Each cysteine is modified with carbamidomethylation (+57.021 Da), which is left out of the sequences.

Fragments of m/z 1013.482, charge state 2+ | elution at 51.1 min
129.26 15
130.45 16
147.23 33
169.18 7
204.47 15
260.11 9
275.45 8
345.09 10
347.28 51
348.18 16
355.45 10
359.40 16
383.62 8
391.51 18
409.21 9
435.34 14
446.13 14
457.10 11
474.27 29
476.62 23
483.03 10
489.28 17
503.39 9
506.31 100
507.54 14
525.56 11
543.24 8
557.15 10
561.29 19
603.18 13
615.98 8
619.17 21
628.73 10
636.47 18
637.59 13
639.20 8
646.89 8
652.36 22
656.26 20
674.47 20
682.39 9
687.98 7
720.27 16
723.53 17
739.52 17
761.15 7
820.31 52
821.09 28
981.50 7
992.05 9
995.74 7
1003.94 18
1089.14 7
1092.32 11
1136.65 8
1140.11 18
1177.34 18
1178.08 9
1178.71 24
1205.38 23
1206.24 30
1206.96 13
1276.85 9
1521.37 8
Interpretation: RYADLTEDQLPSCESLK with an M+1 precursor
Reliability: strong
Modified residues: only the fixed ones; Calculated mass: 2023.9521 Da; Cleavages seen: 10 of 16; Source protein: Phosphoglycerate mutase 1 (Pgam1, Q9DBJ1); Position in protein: 141-157
Fragment annotation: 147.23 -> y1, 260.11 -> y2, 347.28 -> y3, 636.47 -> y5, 723.53 -> y6, 820.31 -> y7, 391.51 -> b3, 506.31 -> b4, 720.27 -> b6, 483.03 -> b8(2+), 489.28 -> b4-NH3, 129.26 -> a1 or y1-H2O, 619.17 -> b5 or y5-NH3, 1003.94 -> precursor-H2O(2+)

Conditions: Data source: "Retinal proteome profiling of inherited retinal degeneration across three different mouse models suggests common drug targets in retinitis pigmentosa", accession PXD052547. The origin of the sample is Mus musculus. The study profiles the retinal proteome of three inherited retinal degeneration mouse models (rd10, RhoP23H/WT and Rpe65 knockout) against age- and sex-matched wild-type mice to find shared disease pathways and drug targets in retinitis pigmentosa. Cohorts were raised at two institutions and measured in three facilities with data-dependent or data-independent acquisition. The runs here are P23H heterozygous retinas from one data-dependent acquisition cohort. Experimental condition: material: retina; genotype: RhoP23H/WT heterozygous; health: retinitis pigmentosa model (autosomal dominant). Digestion was done with trypsin. For these measurements the instrument was Orbitrap Fusion Lumos and fragmentation was done by HCD. Low-resolution MS/MS; allow 0.5 m/z on fragment masses.